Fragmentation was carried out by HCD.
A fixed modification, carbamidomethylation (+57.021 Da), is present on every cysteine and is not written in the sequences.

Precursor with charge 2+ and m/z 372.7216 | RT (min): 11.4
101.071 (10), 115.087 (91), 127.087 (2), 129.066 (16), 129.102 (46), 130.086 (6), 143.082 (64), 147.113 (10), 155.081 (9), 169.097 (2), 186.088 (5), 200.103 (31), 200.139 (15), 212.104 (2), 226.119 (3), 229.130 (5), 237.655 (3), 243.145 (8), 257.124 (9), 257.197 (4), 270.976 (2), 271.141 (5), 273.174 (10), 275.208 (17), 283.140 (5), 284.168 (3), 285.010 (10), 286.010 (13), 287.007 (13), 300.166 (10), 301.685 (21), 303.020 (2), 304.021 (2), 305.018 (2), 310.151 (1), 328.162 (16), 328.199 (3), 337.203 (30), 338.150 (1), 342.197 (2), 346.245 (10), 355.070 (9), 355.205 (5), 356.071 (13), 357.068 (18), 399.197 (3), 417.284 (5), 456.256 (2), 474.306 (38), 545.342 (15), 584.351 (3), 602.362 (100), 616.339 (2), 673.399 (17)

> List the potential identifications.
AAGAGAAKK
Estimated probability: 0.99

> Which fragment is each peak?
101.071	AG-28 internal
115.087	a2
129.066	AG internal
129.102	y1-18
130.086	y1-17
143.082	b2
147.113	y1
186.088	GAG internal
200.103	b3
200.139	AK internal
237.655	y5(2+)
243.145	a4
257.124	AGAG internal
257.197	y2-18
271.141	b4
273.174	y6(2+)
275.208	y2
300.166	a5
301.685	y7(2+)
310.151	b5-18
328.162	b5
328.199	GAAK internal
337.203	y8(2+)
346.245	y3
399.197	b6
417.284	y4
474.306	y5
545.342	y6
602.362	y7
673.399	y8

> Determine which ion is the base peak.
Peak at m/z 602.362, assigned y7: the last 7 residues (GAGAAKK), charge 1+.

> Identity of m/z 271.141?
It is b4 at m/z 271.141: the first 4 residues (AAGA), charge 1+.

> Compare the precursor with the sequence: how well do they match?
m/z (calc) = 372.7218; error = -0.5 ppm.